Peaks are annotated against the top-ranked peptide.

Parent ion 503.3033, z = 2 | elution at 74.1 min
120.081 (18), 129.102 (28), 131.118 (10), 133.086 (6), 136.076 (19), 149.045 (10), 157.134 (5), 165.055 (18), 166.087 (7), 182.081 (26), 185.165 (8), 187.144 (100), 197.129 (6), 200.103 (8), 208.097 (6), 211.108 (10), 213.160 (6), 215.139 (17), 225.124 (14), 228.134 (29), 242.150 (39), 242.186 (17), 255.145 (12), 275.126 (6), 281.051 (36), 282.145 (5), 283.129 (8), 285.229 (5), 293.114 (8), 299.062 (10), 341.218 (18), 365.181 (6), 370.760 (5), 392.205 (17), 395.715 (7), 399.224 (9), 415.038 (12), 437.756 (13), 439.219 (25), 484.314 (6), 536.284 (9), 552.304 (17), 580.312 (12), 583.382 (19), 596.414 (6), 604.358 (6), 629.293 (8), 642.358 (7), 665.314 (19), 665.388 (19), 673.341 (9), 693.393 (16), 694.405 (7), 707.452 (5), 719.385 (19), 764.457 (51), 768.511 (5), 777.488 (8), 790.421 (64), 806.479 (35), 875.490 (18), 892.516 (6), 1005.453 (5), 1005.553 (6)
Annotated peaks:
y1	182.081
y3	439.219
y4	552.304
y5	665.388
y6	764.457
y7	892.516
b2	242.150
b3	341.218
y2-H2O	293.114
y7-NH3	875.490
y7-H2O^2	437.756
b2-NH3	225.124
internal LLKE	484.314
imm. Y	136.076
What it could be:
1. IQVLLKEY [confident]
Elemental formula: C48H80N10O13
Monoisotopic mass: 1004.5906 Da
Precursor error: +1.4 ppm
Backbone bonds with an ion: 6 of 7
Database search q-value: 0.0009
Protein: Clustered mitochondria protein homolog (CLUH, O75153)
Position in protein: 939-946
Probable co-eluting peptide: TLADLVHHV, 2+, precursor 502.78. Ions: b2 215.139, y2 255.145, y3 392.205, y5 604.358, y6 719.385, y7 790.421

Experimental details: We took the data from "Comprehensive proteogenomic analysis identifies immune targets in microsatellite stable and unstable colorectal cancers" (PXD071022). The material is from Homo sapiens. Sample conditions: material: primary tumor tissue (colon); clinical group: colorectal adenocarcinoma; extract: HLA class I peptides (W6/32 immunoprecipitation). The peptides were analyzed without enzymatic digestion. The mass spectrometer used for acquisition was Orbitrap Ascend.